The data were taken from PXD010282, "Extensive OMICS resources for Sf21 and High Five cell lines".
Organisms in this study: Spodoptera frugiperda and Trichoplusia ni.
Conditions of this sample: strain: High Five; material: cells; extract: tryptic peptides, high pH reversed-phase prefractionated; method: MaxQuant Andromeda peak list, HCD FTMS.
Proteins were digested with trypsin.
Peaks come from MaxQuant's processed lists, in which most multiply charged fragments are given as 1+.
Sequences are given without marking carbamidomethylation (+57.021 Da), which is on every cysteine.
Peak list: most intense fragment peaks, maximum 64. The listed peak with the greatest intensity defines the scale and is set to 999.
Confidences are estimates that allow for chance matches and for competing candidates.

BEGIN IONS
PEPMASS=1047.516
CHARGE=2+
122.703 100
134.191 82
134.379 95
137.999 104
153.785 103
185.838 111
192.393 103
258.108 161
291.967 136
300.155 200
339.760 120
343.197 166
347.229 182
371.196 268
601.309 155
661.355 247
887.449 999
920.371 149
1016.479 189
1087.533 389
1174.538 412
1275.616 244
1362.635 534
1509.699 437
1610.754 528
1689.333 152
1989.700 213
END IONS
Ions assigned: 887.449 y9; 1362.635 y14; 1610.754 y16; 1509.699 y15; 1174.538 y12; 1087.533 y11; 371.196 b4; 661.355 y7; 1275.616 y13; 300.155 b3; 1016.479 y10; 347.229 y3; 343.197 a4; 258.108 ADA internal
Match: IADALTFSTSAEPEAAGDSLK
Confidence in the match: 0.99
Mods: none
Elemental formula: C90H144N22O35
Share of listed intensity explained: 75%
Cleavages seen: 12 of 20
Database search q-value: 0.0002
Source protein: Ankyrin repeat and LEM domain-containing protein 2-like (LOC113499885, A0A7E5W6Y9)
Protein positions: 454-474
Neutral mass: 2093.017 Da
Order taken from the database: I1-D3, P13-E14, A15-D18, S19-K21